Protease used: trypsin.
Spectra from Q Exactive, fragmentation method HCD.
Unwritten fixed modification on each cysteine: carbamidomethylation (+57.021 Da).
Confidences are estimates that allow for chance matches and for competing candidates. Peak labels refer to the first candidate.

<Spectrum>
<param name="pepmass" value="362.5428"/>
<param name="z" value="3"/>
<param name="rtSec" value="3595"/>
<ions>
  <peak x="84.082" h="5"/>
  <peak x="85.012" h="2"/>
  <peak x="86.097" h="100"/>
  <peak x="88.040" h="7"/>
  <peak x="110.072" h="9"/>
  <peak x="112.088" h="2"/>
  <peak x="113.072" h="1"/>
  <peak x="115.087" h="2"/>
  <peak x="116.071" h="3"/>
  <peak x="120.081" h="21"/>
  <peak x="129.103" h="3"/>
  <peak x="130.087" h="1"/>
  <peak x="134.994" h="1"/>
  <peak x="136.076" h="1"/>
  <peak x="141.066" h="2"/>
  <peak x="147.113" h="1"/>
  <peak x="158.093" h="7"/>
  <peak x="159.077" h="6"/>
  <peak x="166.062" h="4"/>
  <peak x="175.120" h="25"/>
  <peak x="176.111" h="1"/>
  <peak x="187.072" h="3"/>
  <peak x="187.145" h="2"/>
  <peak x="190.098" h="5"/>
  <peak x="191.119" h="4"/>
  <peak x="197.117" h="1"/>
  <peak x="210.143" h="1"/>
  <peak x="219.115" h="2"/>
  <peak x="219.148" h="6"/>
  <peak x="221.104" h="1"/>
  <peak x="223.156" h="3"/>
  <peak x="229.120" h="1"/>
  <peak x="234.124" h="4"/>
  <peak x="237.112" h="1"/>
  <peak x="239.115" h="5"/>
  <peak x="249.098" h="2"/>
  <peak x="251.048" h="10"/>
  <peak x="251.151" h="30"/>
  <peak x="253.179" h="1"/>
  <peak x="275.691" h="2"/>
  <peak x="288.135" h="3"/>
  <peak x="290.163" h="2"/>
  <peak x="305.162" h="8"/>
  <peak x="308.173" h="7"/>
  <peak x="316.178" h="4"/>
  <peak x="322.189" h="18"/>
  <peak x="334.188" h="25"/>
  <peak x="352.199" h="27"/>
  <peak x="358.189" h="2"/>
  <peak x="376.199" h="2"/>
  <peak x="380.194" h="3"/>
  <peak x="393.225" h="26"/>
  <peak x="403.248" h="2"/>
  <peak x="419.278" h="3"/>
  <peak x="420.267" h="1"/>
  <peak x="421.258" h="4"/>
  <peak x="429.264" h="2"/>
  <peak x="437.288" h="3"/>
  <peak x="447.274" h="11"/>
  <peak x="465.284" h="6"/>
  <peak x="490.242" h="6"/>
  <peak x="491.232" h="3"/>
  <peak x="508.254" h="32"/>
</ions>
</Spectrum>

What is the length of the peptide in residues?
9 residues long.

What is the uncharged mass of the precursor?
First m/z − 1.00728, then × 3: 1084.607 Da.

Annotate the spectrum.
86.097 L/I immonium
88.040 D immonium
110.072 H immonium
112.088 R-NH3 immonium
120.081 F immonium
158.093 y1-NH3
159.077 internal-DA-CO
175.120 y1
187.072 internal-DA
191.119 internal-AF-CO
197.117 y3(2+)
219.115 internal-AF
221.104 internal-HT-H2O
223.156 a2
229.120 internal-ID
239.115 internal-HT
251.151 b2
305.162 y2-NH3
322.189 y2
334.188 b3-H2O
352.199 b3
376.199 y3-NH3
393.225 y3
437.288 a4
447.274 b4-H2O
465.284 b4
490.242 y4-H2O
508.254 y4

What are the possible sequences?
{"LHTLIDAFR": 0.99}